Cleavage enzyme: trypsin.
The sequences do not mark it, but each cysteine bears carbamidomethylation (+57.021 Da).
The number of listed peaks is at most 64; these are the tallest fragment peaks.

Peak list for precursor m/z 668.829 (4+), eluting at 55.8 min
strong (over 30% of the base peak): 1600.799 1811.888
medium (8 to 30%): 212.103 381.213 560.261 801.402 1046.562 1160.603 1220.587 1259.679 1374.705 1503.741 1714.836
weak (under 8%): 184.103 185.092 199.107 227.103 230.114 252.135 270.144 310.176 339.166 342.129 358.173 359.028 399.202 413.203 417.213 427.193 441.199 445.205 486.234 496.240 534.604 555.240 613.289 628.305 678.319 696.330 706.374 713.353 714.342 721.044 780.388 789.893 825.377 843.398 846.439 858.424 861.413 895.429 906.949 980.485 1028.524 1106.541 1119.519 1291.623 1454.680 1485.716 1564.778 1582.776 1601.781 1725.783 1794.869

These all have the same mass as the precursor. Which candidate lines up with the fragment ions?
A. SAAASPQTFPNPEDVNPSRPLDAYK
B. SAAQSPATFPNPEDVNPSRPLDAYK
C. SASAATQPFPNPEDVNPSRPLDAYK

Option B: SAAQSPATFPNPEDVNPSRPLDAYK.

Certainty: 0.99
Annotated peaks: SP internal = 185.092; PE-CO internal = 199.107; b3-H2O = 212.103; PE internal = 227.103; b3 = 230.114; PAT-H2O internal = 252.135; PAT internal = 270.144; y2 = 310.176; PED internal = 342.129; b4 = 358.173; y3 = 381.213; PATF internal = 417.213; b5-H2O = 427.193; PEDV internal = 441.199; b5 = 445.205; y4 = 496.240; PEDVN internal = 555.240; b7 = 613.289; PATFPN internal = 628.305; b8-H2O = 696.330; y6 = 706.374; b8 = 714.342; b9-H2O = 843.398; b9 = 861.413; y9 = 1046.562; y10 = 1160.603; y11 = 1259.679; y12 = 1374.705; y13-H2O = 1485.716; y13 = 1503.741; y14-H2O = 1582.776; y14 = 1600.799; y15 = 1714.836; y16-NH3 = 1794.869; y16 = 1811.888